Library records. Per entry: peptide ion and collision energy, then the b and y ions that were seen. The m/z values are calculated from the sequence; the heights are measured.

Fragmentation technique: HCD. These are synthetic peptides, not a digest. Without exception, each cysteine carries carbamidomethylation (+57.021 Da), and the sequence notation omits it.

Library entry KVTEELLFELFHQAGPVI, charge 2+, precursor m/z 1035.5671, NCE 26
328.223 / 32 <y3>
385.245 / 26 <y4>
584.340 / 20 <y6>
587.304 / 24 <b5>
700.388 / 30 <b6>
721.399 / 26 <y7>
807.930 / 31 <b13^2+>
813.472 / 39 <b7>
843.448 / 49 <b14^2+>
868.468 / 31 <y8>
871.959 / 27 <b15^2+>
920.486 / 16 <b16^2+>
960.540 / 30 <b8>
970.020 / 100 <b17^2+>
981.552 / 37 <y9>
1089.583 / 30 <b9>
1110.594 / 18 <y10>
1202.667 / 25 <b10>
1257.663 / 36 <y11>
1370.747 / 18 <y12>

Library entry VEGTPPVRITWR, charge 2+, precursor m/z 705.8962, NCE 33
175.119 / 51 <y1>
229.118 / 20 <b2>
286.140 / 12 <b3>
361.198 / 5 <y2>
387.187 / 10 <b4>
462.246 / 4 <y3>
464.280 / 2 <y7^2+>
512.806 / 43 <y8^2+>
575.330 / 5 <y4>
591.841 / 100 <y10^2+>
656.362 / 11 <y11^2+>
949.547 / 4 <b9>
1024.605 / 9 <y8>
1050.594 / 4 <b10>
1236.674 / 9 <b11>

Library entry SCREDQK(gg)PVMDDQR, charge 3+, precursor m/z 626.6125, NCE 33
175.119 / 4 <y1>
303.178 / 37 <y2>
404.171 / 2 <b3>
418.204 / 7 <y3>
430.700 / 16 <y7^2+>
509.722 / 13 <b7^2+>
533.231 / 9 <y4>
551.769 / 4 <y8^2+>
607.783 / 2 <b9^2+>
648.241 / 23 <b5>
664.272 / 36 <y5>
763.340 / 18 <y6>
776.299 / 25 <b6>
860.393 / 100 <y7>
1018.437 / 19 <b7>

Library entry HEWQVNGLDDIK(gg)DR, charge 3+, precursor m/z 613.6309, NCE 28
175.119 / 8 <y1>
266.646 / 1 <y3^2+>
267.109 / 15 <b2>
290.146 / 13 <y2>
291.127 / 11 <b4^2+>
323.188 / 7 <y4^2+>
340.661 / 5 <b5^2+>
380.701 / 5 <y5^2+>
397.683 / 5 <b6^2+>
426.193 / 35 <b7^2+>
438.215 / 8 <y6^2+>
453.188 / 9 <b3>
482.735 / 1 <b8^2+>
494.757 / 6 <y7^2+>
523.267 / 6 <y8^2+>
532.284 / 50 <y3>
580.289 / 5 <y9^2+>
581.247 / 48 <b4>
645.368 / 22 <y4>
680.315 / 37 <b5>
760.395 / 35 <y5>
786.892 / 2 <y12^2+>
794.358 / 12 <b6>
851.379 / 49 <b7>
875.422 / 100 <y6>
964.464 / 5 <b8>
988.506 / 10 <y7>
1045.527 / 19 <y8>
1079.490 / 3 <b9>
1159.570 / 14 <y9>
1194.517 / 10 <b10>
1258.639 / 2 <y10>
1307.601 / 2 <b11>

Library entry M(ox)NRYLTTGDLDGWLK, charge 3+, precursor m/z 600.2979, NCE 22
147.113 / 17 <y1>
260.197 / 9 <y2>
291.129 / 11 <b4^2+>
347.671 / 28 <b5^2+>
366.208 / 13 <y6^2+>
398.195 / 54 <b6^2+>
418.187 / 4 <b3>
423.721 / 2 <y7^2+>
448.718 / 15 <b7^2+>
452.232 / 7 <y8^2+>
477.229 / 7 <b8^2+>
502.756 / 57 <y9^2+>
503.298 / 17 <y4>
534.743 / 41 <b9^2+>
553.280 / 24 <y10^2+>
581.250 / 24 <b4>
591.285 / 13 <b10^2+>
618.325 / 67 <y5>
648.798 / 4 <b11^2+>
677.309 / 2 <b12^2+>
691.354 / 2 <y12^2+>
694.334 / 61 <b5>
731.409 / 35 <y6>
769.404 / 4 <y13^2+>
770.348 / 9 <b13^2+>
795.382 / 50 <b6>
826.426 / 7 <y14^2+>
826.891 / 4 <b14^2+>
846.436 / 39 <y7>
896.429 / 11 <b7>
903.457 / 100 <y8>
953.451 / 4 <b8>
1004.505 / 50 <y9>
1068.478 / 13 <b9>
1105.552 / 26 <y10>

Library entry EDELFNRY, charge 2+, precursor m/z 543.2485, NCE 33
182.081 / 6 <y1>
245.077 / 15 <b2>
300.150 / 1 <y4^2+>
338.182 / 7 <y2>
356.692 / 1 <y5^2+>
374.119 / 11 <b3>
452.225 / 40 <y3>
599.294 / 100 <y4>
712.378 / 33 <y5>
841.420 / 20 <y6>
956.447 / 5 <y7>

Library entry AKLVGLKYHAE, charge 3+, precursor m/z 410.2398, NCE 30
148.060 / 48 <y1>
200.139 / 42 <b2>
219.098 / 47 <y2>
313.223 / 19 <b3>
324.161 / 8 <y5^2+>
356.156 / 38 <y3>
380.703 / 8 <y6^2+>
409.214 / 49 <y7^2+>
412.292 / 5 <b4>
458.748 / 55 <y8^2+>
469.313 / 15 <b5>
505.811 / 31 <b9^2+>
515.290 / 97 <y9^2+>
519.220 / 33 <y4>
579.338 / 44 <y10^2+>
647.315 / 41 <y5>
760.399 / 10 <y6>
817.420 / 100 <y7>
916.489 / 23 <y8>